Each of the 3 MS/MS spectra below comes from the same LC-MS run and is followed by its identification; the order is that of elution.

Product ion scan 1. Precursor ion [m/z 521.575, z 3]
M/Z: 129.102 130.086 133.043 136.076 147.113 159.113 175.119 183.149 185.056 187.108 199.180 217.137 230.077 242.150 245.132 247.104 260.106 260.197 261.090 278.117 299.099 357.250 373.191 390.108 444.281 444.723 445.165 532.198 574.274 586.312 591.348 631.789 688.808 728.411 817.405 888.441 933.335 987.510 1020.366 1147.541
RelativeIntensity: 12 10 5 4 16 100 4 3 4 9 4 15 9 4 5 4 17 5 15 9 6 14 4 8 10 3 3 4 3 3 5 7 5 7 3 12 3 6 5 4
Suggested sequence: SVNN(deam)C(cam)VC(cam)HFSPLK
How sure: probable
Alternatives: SVN(deam)NC(cam)VC(cam)HFSPLK (unlikely)
These differ only in where the modification sits.
Identified fragments for the leading candidate:
129.102	y1-H2O
130.086	y1-NH3
133.043	immonium C(cam)
147.113	y1
159.113	a2
187.108	b2
230.077	int. NN(deam)
260.106	int. C(cam)V
260.197	y2
357.250	y3
390.108	int. NN(deam)C(cam)
444.281	y4
444.723	y7²⁺
445.165	int. C(cam)HF
532.198	int. C(cam)HFS
574.274	y9²⁺
591.348	y5
631.789	y10²⁺
688.808	y11²⁺
728.411	y6
888.441	y7
987.510	y8
1147.541	y9

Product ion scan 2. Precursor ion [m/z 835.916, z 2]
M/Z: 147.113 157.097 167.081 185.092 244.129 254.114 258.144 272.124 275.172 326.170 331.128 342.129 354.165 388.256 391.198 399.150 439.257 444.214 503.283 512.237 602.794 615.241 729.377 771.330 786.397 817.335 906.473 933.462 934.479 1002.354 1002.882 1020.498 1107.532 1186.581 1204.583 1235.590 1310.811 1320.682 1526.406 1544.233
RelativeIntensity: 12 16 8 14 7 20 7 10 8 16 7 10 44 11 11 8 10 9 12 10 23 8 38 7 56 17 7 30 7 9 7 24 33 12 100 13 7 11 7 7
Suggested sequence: (pyro)-QELLPSSFGPEDLQK
How sure: confident
Identified fragments:
147.113	y1
157.097	int. PS-CO
167.081	int. PS-H2O
185.092	int. PS
254.114	int. PSS-H2O
258.144	y2-NH3
272.124	int. PSS
275.172	y2
326.170	a3
342.129	int. PED
354.165	b3
388.256	y3
399.150	int. GPED
503.283	y4
602.794	y11²⁺
729.377	y6
786.397	y7
933.462	y8
1020.498	y9
1107.532	y10
1186.581	y11-H2O
1204.583	y11

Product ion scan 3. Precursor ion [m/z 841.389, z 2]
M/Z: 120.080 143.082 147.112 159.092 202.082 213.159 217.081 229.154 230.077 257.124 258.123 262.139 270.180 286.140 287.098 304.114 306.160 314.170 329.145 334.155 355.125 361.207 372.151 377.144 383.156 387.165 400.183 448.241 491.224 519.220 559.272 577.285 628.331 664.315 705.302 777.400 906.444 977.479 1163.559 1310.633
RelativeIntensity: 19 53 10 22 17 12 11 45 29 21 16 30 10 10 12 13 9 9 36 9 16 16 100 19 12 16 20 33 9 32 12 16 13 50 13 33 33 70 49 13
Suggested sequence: (carb)-VNDFWAEISESVDK
How sure: confident
Identified fragments:
120.080	immonium F
143.082	b1
147.112	y1
159.092	immonium W
202.082	int. ND-CO
217.081	int. SE
230.077	int. ND
257.124	b2
258.123	int. WA
262.139	y2
304.114	int. SES
306.160	int. FW-CO
314.170	int. AEI
334.155	int. FW
355.125	b3-NH3
361.207	y3
372.151	b3
377.144	int. NDF
387.165	int. WAE
448.241	y4
491.224	a4
519.220	b4
559.272	y5-H2O
577.285	y5
664.315	y6
705.302	b5
777.400	y7
906.444	y8
977.479	y9
1163.559	y10
1310.633	y11

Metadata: The origin of the sample is Homo sapiens. The sample: clinical group: histologically normal; time: adult; material: monocytes; extract: basic reversed-phase peptide fractionation; method: basic reversed-phase fractionation, LTQ Orbitrap Elite; fraction: 10. Peptide fragmentation: HCD.